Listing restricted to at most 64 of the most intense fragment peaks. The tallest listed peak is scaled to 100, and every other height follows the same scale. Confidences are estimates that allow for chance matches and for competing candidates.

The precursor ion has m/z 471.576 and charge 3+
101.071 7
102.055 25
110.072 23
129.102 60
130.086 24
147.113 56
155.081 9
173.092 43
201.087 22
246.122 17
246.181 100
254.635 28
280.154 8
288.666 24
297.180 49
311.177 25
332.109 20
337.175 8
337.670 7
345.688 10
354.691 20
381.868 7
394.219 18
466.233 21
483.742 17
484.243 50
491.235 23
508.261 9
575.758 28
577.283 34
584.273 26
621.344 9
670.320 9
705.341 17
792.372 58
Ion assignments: 147.113: y1 +K | 246.181: y2 +V | 577.283: y5 +TDD | 705.341: y6 +Q | 792.372: y7 +S | 394.219: b3 +KQH | 508.261: b4 +N | 254.635: b4^2 | 621.344: b5 +L | 311.177: b5^2 | 354.691: b6^2 +S | 584.273: b10^2 | 129.102: y1-H2O | 130.086: y1-NH3 | 491.235: b4-NH3 | 246.122: b4-NH3^2 | 345.688: b6-H2O^2 | 575.758: b10-NH3^2 | 332.109: int(TDD) | 101.071: imm. Q | 110.072: imm. H
Top candidate: KQHNLSQTDDVK (confidence 0.99)
Mods: none
Formula: C58H97N19O22
Cleavages seen: 7 of 11
Precursor neutral mass: 1411.706 Da
Order not fixed by the main ion series: K1-H3, T8-D10

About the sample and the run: Taxonomy: Toxoplasma gondii RH. Conditions of this sample: strain: RH Δku80 TATi; material: tachyzoites; treatment: biotin; dose: 150 µM; time: 24 h; medium: ED1 medium in human foreskin fibroblasts; extract: streptavidin pulldown. The protein sample was treated with trypsin for digestion. Instrument = Q Exactive.